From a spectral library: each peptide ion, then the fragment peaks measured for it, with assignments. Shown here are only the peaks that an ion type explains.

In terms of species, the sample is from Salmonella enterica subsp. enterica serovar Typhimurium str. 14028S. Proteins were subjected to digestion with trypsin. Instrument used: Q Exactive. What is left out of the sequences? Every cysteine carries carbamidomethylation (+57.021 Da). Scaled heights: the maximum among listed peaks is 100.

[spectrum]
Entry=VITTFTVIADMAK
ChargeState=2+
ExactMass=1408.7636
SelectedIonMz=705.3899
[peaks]
120.081=6 [Imm-F]
129.102=2 [y1-H2O+]
130.087=4 [y1-NH3+]
147.113=3 [y1+]
175.108=5 [internal TT-CO]
185.092=7 [internal TT-H2O]
185.165=71 [a2+]
203.103=4 [internal TT]
213.160=37 [b2+]
215.140=3 [internal IT]
218.150=4 [y2+]
221.129=2 [internal TF-CO]
249.124=3 [internal TF]
296.197=5 [b3-H2O+]
300.156=2 [internal IAD]
314.207=9 [b3+]
332.160=7 [y3-NH3+]
349.190=9 [y3+]
350.170=2 [internal TTF]
397.245=10 [b4-H2O+]
449.240=3 [internal TFTV]
451.221=3 [internal TTFT]
464.218=10 [y4+]
535.255=20 [y5+]
544.314=3 [b5-H2O+]
562.326=2 [b5+]
645.361=4 [b6-H2O+]
648.339=33 [y6+]
663.371=2 [b6+]
747.407=24 [y7+]
848.455=56 [y8+]
995.524=43 [y9+]
1078.562=8 [y10-H2O+]
1096.574=34 [y10+]
1179.612=7 [y11-H2O+]
1197.620=100 [y11+]
1292.695=5 [y12-H2O+]
1310.700=3 [y12+]
Chance of being right: 0.99

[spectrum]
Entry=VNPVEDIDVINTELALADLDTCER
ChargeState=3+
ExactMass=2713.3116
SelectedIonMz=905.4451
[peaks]
197.128=5 [internal PV]
214.119=15 [b2+]
228.134=19 [internal IN]
311.171=13 [b3+]
326.171=5 [internal PVE]
329.184=9 [internal INT]
410.238=6 [b4+]
458.221=5 [internal INTE]
565.244=25 [y4+]
669.311=17 [internal PVEDID]
680.266=35 [y5+]
750.370=8 [b7-NH3+]
767.387=15 [b7+]
793.351=41 [y6+]
882.429=16 [b8+]
908.375=72 [y7+]
979.414=100 [y8+]
1092.504=53 [y9+]
1094.553=10 [b10+]
1163.542=33 [y10+]
1276.628=16 [y11+]
Chance of being right: 0.99

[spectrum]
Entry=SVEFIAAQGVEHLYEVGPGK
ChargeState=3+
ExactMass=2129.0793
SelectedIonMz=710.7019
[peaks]
147.113=2 [y1+]
159.113=53 [a2+]
187.108=28 [b2+]
233.165=4 [internal FI-CO]
249.124=7 [internal EF-CO]
261.161=3 [internal FI]
271.141=2 [internal AAQ]
277.119=10 [internal EF]
298.141=2 [b3-H2O+]
301.187=12 [y3+]
316.151=20 [b3+]
332.197=4 [internal FIA]
358.209=22 [y4+]
372.192=4 [internal EFI-H2O]
390.201=3 [internal EFI]
435.226=3 [a4+]
445.207=3 [b4-H2O+]
457.277=9 [y5+]
461.240=2 [internal EFIA]
463.220=7 [b4+]
586.321=7 [y6+]
614.322=3 [y11++]
697.856=5 [y13-H2O++]
749.382=11 [y7+]
768.898=2 [y15-H2O++]
769.389=5 [y15-NH3++]
862.470=6 [y8+]
999.525=13 [y9+]
1128.568=22 [y10+]
1284.654=36 [y12+]
1395.686=28 [y13-NH3+]
1412.725=7 [y13+]
1483.766=38 [y14+]
1554.791=100 [y15+]
1667.875=54 [y16+]
1814.939=27 [y17+]
1925.963=11 [y18-H2O+]
1943.999=26 [y18+]
Chance of being right: 0.99